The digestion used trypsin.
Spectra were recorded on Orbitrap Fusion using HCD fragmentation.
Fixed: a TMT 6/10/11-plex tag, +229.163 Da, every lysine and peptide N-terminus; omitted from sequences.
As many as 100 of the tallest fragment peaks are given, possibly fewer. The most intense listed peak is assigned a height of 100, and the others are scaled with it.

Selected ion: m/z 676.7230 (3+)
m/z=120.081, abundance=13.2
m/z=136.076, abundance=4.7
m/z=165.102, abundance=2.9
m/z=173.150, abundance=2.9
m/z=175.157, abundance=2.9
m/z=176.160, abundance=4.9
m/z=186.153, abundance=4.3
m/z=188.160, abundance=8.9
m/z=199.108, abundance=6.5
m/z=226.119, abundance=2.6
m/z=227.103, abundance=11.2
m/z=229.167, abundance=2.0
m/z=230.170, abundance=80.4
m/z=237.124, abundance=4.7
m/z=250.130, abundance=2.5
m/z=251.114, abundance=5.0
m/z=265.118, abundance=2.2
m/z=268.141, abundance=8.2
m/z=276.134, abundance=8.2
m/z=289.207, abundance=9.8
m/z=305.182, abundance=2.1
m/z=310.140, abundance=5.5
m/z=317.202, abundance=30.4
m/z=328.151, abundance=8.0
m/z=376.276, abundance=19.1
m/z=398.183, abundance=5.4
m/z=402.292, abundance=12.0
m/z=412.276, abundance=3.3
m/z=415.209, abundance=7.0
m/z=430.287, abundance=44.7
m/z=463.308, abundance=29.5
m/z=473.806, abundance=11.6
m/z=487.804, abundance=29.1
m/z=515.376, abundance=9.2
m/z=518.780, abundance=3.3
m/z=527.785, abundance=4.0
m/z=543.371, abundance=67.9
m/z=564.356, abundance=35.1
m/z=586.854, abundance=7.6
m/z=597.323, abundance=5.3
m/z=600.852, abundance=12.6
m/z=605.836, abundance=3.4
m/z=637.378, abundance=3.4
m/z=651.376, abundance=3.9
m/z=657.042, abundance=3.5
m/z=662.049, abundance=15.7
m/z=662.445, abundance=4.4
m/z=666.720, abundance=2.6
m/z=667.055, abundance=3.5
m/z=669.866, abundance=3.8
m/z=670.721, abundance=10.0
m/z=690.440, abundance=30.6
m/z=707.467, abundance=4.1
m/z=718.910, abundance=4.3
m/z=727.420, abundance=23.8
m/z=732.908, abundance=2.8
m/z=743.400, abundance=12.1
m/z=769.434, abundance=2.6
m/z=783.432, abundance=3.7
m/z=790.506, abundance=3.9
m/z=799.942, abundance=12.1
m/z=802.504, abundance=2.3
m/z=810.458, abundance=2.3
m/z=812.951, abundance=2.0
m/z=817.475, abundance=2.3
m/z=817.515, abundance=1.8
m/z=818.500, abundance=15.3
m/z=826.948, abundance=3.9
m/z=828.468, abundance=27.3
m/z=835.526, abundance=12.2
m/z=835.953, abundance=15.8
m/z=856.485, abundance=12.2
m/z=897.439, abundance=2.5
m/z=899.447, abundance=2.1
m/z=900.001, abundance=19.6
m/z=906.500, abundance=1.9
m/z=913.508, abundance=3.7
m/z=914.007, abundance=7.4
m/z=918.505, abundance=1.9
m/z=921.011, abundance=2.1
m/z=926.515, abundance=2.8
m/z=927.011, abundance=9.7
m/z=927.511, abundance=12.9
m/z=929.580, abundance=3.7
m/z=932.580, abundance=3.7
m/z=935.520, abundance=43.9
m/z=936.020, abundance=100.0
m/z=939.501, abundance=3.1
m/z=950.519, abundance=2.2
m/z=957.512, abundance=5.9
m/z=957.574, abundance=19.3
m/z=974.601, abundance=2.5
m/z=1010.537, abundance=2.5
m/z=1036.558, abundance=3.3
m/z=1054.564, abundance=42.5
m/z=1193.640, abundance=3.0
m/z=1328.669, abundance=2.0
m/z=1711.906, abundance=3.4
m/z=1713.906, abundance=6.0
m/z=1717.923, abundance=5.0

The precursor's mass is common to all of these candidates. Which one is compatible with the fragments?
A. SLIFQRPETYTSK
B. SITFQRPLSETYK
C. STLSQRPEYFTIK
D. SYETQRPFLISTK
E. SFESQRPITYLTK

A = SLIFQRPETYTSK. Matched b and y fragment ions: 25 for A, 8 for B, 4 for C, 6 for D and 4 for E.

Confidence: 0.99
What each peak is:
ion	m/z
immonium F	120.08
immonium Y	136.08
int PE-CO	199.11
int PE	227.10
cleaved tag	230.17
int TY-CO	237.12
int TY	265.12
int FQ	276.13
a1	289.21
int PET-H2O	310.14
b1	317.20
int PET	328.15
y1	376.28
a2	402.29
b2-H2O	412.28
b2	430.29
y2	463.31
b6++	487.80
a3	515.38
y7-H2O++	518.78
y7++	527.79
b3	543.37
y3	564.36
y8-NH3++	597.32
b8++	600.85
y8++	605.84
b9++	651.38
a4	662.45
y9++	669.87
prec-H2O+++	670.72
b4	690.44
y4	727.42
b10++	732.91
y10++	743.40
b11++	783.43
a5	790.51
y11++	799.94
y5-H2O	810.46
b5	818.50
b12++	826.95
y5	828.47
y12++	856.49
y6-H2O	939.50
y6	957.51
b6-NH3	957.57
b6	974.60
y7-H2O	1036.56
y7	1054.56
y8-NH3	1193.64